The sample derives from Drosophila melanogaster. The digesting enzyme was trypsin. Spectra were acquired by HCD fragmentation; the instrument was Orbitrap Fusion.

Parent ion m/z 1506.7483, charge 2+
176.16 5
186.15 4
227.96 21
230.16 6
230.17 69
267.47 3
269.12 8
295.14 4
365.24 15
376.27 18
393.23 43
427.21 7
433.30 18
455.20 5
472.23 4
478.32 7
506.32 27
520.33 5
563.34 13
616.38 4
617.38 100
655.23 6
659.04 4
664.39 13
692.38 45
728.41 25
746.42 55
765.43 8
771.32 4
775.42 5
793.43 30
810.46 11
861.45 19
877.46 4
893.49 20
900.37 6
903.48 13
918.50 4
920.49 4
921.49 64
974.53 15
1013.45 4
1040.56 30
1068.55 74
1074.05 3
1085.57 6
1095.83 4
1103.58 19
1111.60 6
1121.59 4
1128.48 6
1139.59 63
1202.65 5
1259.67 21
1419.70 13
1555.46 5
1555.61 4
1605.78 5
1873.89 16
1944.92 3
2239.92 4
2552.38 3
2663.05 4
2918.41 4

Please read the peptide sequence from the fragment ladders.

From precursor m/z 1506.7483 and charge 2+, the neutral mass comes to 3011.482 Da.

y series read C-terminus first; origin at water plus a proton (19.018):
y1 376.27: +357.25 = K(+229.16)
y2 433.30: +57.03 = G
y3 520.33: +87.03 = S
y4 617.38: +97.05 = P
y5 746.42: +129.04 = E
y6 861.45: +115.03 = D
y7 974.53: +113.08 = L/I
y8 1103.58: +129.05 = E
y9 1202.65: +99.07 = V
y10 1259.67: +57.02 = G
y11 1419.70: +160.03 = C(+57.02)
y12 1605.78: +186.08 = W
y 1873.89: +268.11 = a mass that would fit H + M
y 1944.92: +71.03 = A
From the last y ion to the intact peptide (MH+): 1067.57 = an unresolved gap

b-ion series, N-terminus onward, starting at 1.007 (a proton):
b1 393.23: +392.22 = Y with the terminal +229.16
b2 506.32: +113.09 = L/I
b3 563.34: +57.02 = G
b4 692.38: +129.04 = E
b5 793.43: +101.05 = T
b6 921.49: +128.06 = Q
b7 1068.55: +147.06 = F
b8 1139.59: +71.04 = A

From these steps alone: [TMT6plex]-YLGETQFA(268.11 Da)WC[Carbamidomethyl]GVELDEPSGK[TMT6plex]. Any L could be I.

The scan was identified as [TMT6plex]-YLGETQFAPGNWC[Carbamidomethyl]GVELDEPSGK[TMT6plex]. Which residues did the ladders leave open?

PGN weighs 268.117, for the gap of 268.11.
Whole peptide: calculated 3011.474 Da, measured 3011.482.

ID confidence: very strong, 99%
Interpreted peaks:
| m/z | ion |
|---|---|
| 617.38 | y4+ |
| 1068.55 | b7+ |
| 230.17 | tag ion |
| 921.49 | b6+ |
| 1139.59 | b8+ |
| 746.42 | y5+ |
| 692.38 | b4+ |
| 393.23 | b1+ |
| 793.43 | b5+ |
| 1040.56 | a7+ |
| 506.32 | b2+ |
| 728.41 | y5-H2O+ |
| 1259.67 | y10+ |
| 893.49 | a6+ |
| 1103.58 | y8+ |
| 861.45 | y6+ |
| 433.30 | y2+ |
| 376.27 | y1+ |
| 1873.89 | y15+ |
| 974.53 | y7+ |
| 365.24 | a1+ |
| 903.48 | b6-H2O+ |
| 664.39 | a4+ |
| 563.34 | b3+ |
| 1419.70 | y11+ |
| 765.43 | a5+ |
| 269.12 | internal PGN |
| 478.32 | a2+ |
| 1085.57 | y8-H2O+ |
| 1111.60 | a8+ |
| 520.33 | y3+ |
| 455.20 | internal PGNW |
| 775.42 | b5-H2O+ |
| 1202.65 | y9+ |
| 1605.78 | y12+ |
| 1121.59 | b8-H2O+ |
| 1944.92 | y16+ |